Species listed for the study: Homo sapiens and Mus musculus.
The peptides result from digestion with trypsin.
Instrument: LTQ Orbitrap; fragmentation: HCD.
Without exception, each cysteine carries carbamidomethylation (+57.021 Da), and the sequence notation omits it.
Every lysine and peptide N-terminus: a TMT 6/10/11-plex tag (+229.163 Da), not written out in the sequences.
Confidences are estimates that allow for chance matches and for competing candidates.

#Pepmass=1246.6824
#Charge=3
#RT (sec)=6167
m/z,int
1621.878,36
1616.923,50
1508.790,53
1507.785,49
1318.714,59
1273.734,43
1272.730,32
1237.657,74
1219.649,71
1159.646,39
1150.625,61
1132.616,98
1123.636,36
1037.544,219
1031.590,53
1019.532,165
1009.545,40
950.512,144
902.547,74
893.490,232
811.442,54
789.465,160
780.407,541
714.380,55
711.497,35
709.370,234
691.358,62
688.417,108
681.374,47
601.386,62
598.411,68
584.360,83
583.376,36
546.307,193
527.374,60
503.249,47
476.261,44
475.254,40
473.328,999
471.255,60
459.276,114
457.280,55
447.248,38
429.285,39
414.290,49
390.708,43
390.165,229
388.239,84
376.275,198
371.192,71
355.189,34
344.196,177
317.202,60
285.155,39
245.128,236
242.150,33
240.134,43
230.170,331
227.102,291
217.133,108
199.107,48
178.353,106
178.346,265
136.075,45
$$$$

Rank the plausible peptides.
SAASYALGSISVGNLPEYLPFVLQEITSQPK 99%

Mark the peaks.
136.075 imm. Y, 199.107 int. PE-CO, 217.133 int. PF-CO, 227.102 int. PE, 230.170 tag ion, 242.150 int. LQ, 245.128 int. PF, 285.155 int. GNL, 317.202 b1, 344.196 int. PFV, 371.192 int. LQE, 376.275 y1, 388.239 b2, 390.165 int. PEY, 457.280 int. LPFV, 459.276 b3, 473.328 y2, 503.249 int. LPEY, 546.307 b4, 583.376 y3-H2O, 584.360 y3-NH3, 601.386 y3, 681.374 a5, 688.417 y4, 691.358 b5-H2O, 709.370 b5, 714.380 int. PFVLQE, 780.407 b6, 789.465 y5, 893.490 b7, 902.547 y6, 950.512 b8, 1009.545 a9, 1019.532 b9-H2O, 1031.590 y7, 1037.544 b9, 1132.616 b10-H2O, 1150.625 b10, 1159.646 y8, 1219.649 b11-H2O, 1237.657 b11, 1272.730 y9, 1273.734 y9 13C, 1318.714 b12-H2O, 1507.785 b14, 1508.790 b14 13C